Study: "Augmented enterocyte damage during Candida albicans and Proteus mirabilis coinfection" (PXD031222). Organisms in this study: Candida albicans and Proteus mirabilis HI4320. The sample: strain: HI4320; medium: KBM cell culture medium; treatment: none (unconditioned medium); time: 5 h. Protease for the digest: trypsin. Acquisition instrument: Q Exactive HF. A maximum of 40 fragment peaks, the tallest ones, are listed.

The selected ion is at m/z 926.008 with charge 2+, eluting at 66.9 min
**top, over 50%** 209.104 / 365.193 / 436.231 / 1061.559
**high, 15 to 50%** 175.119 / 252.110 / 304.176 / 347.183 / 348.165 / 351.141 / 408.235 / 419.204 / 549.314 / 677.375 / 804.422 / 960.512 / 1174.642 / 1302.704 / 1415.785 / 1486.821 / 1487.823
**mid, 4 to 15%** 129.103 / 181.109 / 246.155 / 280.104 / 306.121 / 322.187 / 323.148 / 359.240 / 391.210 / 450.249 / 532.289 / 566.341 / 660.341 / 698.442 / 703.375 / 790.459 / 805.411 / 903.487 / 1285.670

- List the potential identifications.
  LNHALQLTGVTQSELAR (99%)

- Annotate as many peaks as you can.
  [(175.119, "y1 +R"), (246.155, "y2 +A"), (359.240, "y3 +L"), (703.375, "y6 +QSE"), (804.422, "y7 +T"), (903.487, "y8 +V"), (960.512, "y9 +G"), (1061.559, "y10 +T"), (1174.642, "y11 +L"), (1302.704, "y12 +Q"), (1415.785, "y13 +L"), (1486.821, "y14 +A"), (365.193, "b3 +LNH"), (436.231, "b4 +A"), (549.314, "b5 +L"), (677.375, "b6 +Q"), (790.459, "b7 +L"), (1285.670, "y12-NH3"), (347.183, "b3-H2O"), (348.165, "b3-NH3"), (419.204, "b4-NH3"), (532.289, "b5-NH3"), (660.341, "b6-NH3"), (408.235, "a4"), (181.109, "int(HA-CO)"), (209.104, "int(HA)"), (252.110, "int(NH)"), (322.187, "int(HAL)"), (323.148, "int(NHA)"), (450.249, "int(HALQ)"), (1487.823, "y14+i")]

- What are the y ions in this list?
  y1, y2, y3, y6, y7, y8, y9, y10, y11, y12, y13 and y14.

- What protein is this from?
  Phage repressor (PMI2423, B4EWP0, Proteus mirabilis), residues 8 to 24.

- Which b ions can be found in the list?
  b3, b4, b5, b6 and b7.

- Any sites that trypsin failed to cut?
  No missed cleavages.